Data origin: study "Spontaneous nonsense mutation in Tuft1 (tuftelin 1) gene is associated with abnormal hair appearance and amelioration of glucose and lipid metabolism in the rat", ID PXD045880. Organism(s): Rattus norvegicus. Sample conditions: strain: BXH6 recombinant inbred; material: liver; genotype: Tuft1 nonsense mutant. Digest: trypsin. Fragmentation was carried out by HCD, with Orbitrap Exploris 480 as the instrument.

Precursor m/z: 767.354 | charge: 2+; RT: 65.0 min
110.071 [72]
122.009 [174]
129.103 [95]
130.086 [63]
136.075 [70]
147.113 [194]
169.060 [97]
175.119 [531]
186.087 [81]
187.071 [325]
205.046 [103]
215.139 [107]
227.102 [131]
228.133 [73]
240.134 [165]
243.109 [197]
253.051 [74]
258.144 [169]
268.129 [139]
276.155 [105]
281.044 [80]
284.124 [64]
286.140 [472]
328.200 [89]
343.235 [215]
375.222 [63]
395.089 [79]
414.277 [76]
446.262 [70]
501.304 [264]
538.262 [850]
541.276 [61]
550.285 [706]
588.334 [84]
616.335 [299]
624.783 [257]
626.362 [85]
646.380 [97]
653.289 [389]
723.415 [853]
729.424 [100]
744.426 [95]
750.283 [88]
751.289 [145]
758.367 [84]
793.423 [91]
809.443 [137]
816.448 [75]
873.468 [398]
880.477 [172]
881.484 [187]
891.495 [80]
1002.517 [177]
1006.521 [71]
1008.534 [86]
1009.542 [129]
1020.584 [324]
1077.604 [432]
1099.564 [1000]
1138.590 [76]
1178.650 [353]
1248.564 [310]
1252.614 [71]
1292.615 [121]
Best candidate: EGVC[Methylthio]PEGSIDSAPVK (0.99)
Mods: methylthio (MMTS) blocking on C4; Share of listed intensity explained: 43%; Neutral mass: 1532.693 Da
Explained peaks:
| m/z | ion |
|---|---|
| 1099.564 | y11 |
| 550.285 | y11(2+) |
| 286.140 | b3 |
| 873.468 | y9 |
| 187.071 | b2 |
| 1248.564 | y12 |
| 616.335 | y6 |
| 501.304 | y5 |
| 624.783 | y12(2+) |
| 343.235 | y3 |
| 147.113 | y1 |
| 1002.517 | y10 |
| 258.144 | a3 |
| 268.129 | b3-18 |
| 227.102 | internal PE |
| 169.060 | b2-18 |
| 129.103 | y1-18 |
| 414.277 | y4 |
| 816.448 | y8 |
| 284.124 | internal PEG |
| 130.086 | y1-17 |
| 541.276 | y11-18(2+) |